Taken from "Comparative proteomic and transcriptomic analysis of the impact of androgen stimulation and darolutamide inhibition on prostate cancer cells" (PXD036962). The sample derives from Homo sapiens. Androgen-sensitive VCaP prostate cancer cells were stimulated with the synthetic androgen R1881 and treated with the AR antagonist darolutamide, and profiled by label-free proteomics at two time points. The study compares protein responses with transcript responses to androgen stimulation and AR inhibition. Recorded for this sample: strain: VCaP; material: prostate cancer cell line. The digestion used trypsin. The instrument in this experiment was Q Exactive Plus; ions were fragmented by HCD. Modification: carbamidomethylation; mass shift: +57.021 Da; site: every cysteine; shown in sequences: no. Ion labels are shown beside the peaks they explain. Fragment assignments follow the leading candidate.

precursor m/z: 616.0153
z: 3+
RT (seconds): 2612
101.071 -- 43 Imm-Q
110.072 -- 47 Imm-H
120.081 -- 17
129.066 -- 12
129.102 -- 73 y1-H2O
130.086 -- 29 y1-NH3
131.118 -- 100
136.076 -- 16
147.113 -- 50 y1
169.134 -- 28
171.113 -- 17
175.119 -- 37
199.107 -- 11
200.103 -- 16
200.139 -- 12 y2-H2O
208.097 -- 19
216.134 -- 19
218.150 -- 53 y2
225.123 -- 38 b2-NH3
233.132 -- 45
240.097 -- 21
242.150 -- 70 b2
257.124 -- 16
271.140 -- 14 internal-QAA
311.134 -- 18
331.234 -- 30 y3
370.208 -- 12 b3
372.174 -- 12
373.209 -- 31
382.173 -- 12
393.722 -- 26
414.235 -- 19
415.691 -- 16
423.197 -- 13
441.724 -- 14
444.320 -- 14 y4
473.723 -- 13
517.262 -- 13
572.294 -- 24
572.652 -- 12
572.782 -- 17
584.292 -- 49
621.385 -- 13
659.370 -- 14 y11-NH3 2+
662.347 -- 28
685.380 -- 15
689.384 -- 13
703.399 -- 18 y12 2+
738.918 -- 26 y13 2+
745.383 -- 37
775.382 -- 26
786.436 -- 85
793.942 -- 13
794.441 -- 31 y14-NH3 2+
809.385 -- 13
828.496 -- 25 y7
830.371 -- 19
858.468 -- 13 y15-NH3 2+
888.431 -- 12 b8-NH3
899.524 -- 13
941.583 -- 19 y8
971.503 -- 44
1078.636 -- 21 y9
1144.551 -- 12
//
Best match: LQQAAQQHIQQQLLAK - 99%
Precursor mass error: +1.1 ppm
Matched intensity: 40%
Protein's organism: Homo sapiens
Residues the ladder does not order: L1-Q2, A5-Q7